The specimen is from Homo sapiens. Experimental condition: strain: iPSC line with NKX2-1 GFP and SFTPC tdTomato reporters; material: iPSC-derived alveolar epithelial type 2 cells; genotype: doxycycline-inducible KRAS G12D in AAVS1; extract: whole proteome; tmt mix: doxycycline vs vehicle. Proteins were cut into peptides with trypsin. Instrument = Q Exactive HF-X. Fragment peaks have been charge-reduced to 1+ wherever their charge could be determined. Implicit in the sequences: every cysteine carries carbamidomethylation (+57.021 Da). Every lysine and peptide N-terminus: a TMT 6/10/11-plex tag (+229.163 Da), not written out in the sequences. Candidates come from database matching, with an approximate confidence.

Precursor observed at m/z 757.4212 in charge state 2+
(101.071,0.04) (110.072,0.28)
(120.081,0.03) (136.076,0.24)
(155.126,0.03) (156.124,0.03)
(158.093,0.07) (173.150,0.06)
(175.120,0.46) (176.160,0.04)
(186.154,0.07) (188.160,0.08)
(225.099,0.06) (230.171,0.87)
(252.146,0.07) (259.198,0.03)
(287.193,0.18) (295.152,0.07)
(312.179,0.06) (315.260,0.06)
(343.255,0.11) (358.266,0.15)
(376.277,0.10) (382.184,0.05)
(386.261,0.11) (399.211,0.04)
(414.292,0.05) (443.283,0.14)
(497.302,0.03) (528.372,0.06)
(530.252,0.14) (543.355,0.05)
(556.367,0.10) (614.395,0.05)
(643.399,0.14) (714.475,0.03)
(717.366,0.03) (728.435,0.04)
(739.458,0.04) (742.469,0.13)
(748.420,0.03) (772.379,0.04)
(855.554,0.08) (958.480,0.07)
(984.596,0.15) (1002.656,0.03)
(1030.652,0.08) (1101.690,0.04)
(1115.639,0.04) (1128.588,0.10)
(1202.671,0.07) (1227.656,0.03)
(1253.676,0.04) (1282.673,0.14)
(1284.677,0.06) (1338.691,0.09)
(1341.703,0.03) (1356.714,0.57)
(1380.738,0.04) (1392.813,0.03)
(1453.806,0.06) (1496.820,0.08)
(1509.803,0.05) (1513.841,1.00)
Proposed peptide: GVGISVLEMSHR - almost certain, 99%
Mods: only the fixed ones
Theoretical neutral mass: 1512.8285 Da
Bonds covered: 11 of 11
From protein: Phosphoserine aminotransferase (PSAT1, Q9Y617)
Taxon: Homo sapiens
Neutral mass: 1512.828 Da
Order taken from the database: none
Interpreted peaks:
110.072	H immonium
158.093	y_1-NH3
175.120	y_1
230.171	cleaved tag
259.198	a_1
287.193	b_1
295.152	y_2-NH3
312.179	y_2
358.266	a_2
382.184	y_3-NH3
386.261	b_2
399.211	y_3
443.283	b_3
528.372	a_4
530.252	y_4
556.367	b_4
643.399	b_5
714.475	a_6
742.469	b_6
748.420	prec-H2O^2
772.379	y_6
855.554	b_7
958.480	y_8
984.596	b_8
1115.639	b_9
1128.588	y_10
1202.671	b_10
1227.656	y_11
1513.841	prec